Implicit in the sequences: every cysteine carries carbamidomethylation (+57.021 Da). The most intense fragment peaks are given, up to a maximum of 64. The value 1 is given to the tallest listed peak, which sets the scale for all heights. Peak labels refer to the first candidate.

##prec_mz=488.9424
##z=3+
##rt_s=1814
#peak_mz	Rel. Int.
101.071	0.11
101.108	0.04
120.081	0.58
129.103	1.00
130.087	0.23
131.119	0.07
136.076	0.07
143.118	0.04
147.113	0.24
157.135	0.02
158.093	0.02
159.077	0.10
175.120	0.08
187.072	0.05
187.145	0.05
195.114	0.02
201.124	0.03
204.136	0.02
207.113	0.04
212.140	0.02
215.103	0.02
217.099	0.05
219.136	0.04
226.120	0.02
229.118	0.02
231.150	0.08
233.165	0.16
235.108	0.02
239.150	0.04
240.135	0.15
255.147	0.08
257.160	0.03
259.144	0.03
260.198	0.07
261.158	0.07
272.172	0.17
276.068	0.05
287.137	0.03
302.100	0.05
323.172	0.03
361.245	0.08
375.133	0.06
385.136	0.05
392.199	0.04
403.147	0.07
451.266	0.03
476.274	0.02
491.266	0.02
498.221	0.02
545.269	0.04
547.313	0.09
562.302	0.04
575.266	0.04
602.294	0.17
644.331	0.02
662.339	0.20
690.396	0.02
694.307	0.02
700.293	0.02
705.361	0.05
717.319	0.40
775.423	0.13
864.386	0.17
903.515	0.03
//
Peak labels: {"y1 +K": 147.113, "y2 +L": 260.198, "y3 +T": 361.245, "y4 +D": 476.274, "y5 +A": 547.313, "y6 +D": 662.339, "y7 +I": 775.423, "y8 +K": 903.515, "b5": 562.302, "b6 +K": 690.396, "y1-H2O": 129.103, "y1-NH3": 130.087, "y6-H2O": 644.331, "b2-NH3": 259.144, "b5-NH3": 545.269, "a1": 101.108, "int. SAQ": 287.137, "int. DAD": 302.100, "int. DADT": 403.147, "imm(Q)": 101.071, "imm(F)": 120.081}
Rank 1: KFSAQKIDADTLK, very strong
Elemental formula: C65H109N17O21 | Calculated monoisotopic mass: 1463.7984 Da | Explained intensity: 53% | Precursor neutral mass: 1463.805 Da | Residues whose order the peaks leave open: K1-Q5

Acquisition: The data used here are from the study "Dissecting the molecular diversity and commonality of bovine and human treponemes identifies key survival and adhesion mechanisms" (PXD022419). The sample: material: cell pellet. Proteolysis: trypsin. Spectra from Q Exactive.